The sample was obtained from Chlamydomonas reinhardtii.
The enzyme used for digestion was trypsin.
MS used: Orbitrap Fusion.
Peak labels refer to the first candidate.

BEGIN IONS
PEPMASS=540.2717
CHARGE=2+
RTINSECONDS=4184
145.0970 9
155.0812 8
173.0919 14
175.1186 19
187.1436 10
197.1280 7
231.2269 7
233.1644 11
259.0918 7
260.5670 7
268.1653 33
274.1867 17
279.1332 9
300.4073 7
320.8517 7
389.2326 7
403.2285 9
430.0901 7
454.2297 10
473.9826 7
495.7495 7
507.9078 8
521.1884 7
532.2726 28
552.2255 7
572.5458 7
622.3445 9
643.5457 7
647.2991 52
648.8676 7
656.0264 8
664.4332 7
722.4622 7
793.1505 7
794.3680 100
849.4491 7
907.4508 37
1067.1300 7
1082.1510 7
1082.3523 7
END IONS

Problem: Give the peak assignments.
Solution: y1 +R (175.1186); y2 +V (274.1867); y3 +E (403.2285); y4 +E (532.2726); y5 +D (647.2991); y6 +F (794.3680); y7 +L (907.4508); y7(2+) (454.2297); b2 +AT (173.0919); y8-H2O(2+) (495.7495); b2-H2O (155.0812); b3-H2O (268.1653); a2 (145.0970); internal EE (259.0918); internal FDEE (521.1884)

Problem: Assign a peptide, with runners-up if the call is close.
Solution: ATLFDEEVR (0.99)

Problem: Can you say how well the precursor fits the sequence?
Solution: The theoretical value, m/z 540.2720, yields a relative error of -0.6 ppm.

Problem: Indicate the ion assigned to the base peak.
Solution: Ion y6 is the peak at m/z 794.3680: the last 6 residues (FDEEVR), charge 1+.

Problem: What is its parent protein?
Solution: Golgi apparatus protein 1 (CHLRE_12g512000v5, A0A2K3D2H8), residues 605 to 613.